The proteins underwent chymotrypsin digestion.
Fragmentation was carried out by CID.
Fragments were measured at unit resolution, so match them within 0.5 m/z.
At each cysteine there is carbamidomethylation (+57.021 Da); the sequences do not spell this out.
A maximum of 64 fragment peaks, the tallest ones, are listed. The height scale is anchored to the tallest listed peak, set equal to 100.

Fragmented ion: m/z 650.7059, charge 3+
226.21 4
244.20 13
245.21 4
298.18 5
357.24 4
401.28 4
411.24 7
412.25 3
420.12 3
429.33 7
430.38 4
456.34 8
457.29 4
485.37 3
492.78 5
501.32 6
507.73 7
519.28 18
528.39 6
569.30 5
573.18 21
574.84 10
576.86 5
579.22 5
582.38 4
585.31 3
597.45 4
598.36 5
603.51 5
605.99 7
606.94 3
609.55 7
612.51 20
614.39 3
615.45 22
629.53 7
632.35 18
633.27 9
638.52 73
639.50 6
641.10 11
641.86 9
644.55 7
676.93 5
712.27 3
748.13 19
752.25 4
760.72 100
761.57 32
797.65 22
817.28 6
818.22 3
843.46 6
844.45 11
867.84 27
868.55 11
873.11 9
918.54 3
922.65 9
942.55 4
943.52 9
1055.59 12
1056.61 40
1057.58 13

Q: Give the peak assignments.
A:
- y2-H2O, 226.21
- y2, 244.20
- b3, 357.24
- b4, 456.34
- y8^2+, 492.78
- y9-H2O^2+, 519.28
- y15^3+, 574.84
- y10^2+, 576.86
- y16^3+, 612.51
- b12-H2O^2+, 638.52
- y11^2+, 641.10
- y13^2+, 748.13
- y14^2+, 797.65
- y9, 1055.59

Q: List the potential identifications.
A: DLKVTIKPAPETEKRPQ (prob. 0.99)

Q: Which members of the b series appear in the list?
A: b3 and b4.

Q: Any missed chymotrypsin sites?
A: 1, C-terminal to L2.

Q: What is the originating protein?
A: Complement C3 (C3, P01024), residues 1362 to 1378.